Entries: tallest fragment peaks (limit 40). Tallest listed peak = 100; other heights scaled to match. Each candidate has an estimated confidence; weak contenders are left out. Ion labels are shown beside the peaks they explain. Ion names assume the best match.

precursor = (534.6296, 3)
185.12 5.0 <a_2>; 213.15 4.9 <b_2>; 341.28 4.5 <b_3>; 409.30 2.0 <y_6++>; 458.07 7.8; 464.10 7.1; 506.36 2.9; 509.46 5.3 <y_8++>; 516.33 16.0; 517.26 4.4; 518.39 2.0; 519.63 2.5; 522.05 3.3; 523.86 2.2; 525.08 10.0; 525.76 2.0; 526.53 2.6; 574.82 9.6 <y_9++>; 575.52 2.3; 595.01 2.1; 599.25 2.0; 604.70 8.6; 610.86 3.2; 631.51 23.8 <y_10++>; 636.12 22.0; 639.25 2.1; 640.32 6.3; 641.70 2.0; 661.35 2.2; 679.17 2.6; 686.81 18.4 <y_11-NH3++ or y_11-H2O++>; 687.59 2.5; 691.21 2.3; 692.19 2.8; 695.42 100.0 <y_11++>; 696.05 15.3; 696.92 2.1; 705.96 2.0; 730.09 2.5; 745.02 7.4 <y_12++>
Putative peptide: IVQIMAEELKWNK
Reliability: 99%
Modified residues: none; Share of listed intensity explained: 55%; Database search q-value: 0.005; Observed mass: 1600.867 Da; Residues whose order the peaks leave open: A6-E7, E8-K13

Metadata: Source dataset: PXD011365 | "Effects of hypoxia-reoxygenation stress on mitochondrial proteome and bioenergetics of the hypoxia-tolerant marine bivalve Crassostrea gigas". The analysed material came from Magallana gigas. Sample details: material: gill mitochondria. Protease used: trypsin. Precursors were fragmented using CID. MS2 resolution: low (0.5 m/z tolerance).